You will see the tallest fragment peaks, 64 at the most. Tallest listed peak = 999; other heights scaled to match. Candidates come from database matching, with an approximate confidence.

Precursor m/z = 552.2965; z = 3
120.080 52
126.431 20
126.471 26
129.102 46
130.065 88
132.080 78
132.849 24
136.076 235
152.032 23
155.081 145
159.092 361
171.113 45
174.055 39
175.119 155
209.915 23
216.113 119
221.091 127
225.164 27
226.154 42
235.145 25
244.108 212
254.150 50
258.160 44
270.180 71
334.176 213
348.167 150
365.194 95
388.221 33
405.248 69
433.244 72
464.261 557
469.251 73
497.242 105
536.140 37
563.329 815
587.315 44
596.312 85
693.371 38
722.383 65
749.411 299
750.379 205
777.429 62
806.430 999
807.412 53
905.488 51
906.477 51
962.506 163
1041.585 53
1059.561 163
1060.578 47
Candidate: YGLVYPGVGWVVW[+3.9949]R
Confidence: fairly high, 90%
Modifications: oxidation to kynurenine on W13
Calculated monoisotopic mass: 1653.8667 Da
Mass error: +0.6 ppm
Cleavages seen: 12 of 13
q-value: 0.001
Assignments: {"175.119": "y1 +R", "365.194": "y2 +W[+3.9949]", "464.261": "y3 +V", "563.329": "y4 +V", "749.411": "y5 +W", "806.430": "y6 +G", "905.488": "y7 +V", "962.506": "y8 +G", "1059.561": "y9 +P", "221.091": "b2 +YG", "334.176": "b3 +L", "433.244": "b4 +V", "596.312": "b5 +Y", "693.371": "b6 +P", "750.379": "b7 +G", "906.477": "b9 +VG", "348.167": "y2-17", "405.248": "a4", "722.383": "a7", "155.081": "int PG", "171.113": "int GL", "216.113": "int GW-28", "244.108": "int GW", "254.150": "int PGV", "270.180": "int GLV", "136.076": "imm(Y)", "159.092": "imm(W)"}

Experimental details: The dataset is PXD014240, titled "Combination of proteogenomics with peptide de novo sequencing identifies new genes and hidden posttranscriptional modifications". The biological source of the sample is Sordaria macrospora. Conditions of this sample: strain: R19027 (wild type); genotype: wild type; genome: PRJNA391581; material: mycelium; time: 7 days; medium: BMM liquid medium; method: trypsin digestion, pH 8. Protein cleavage by trypsin.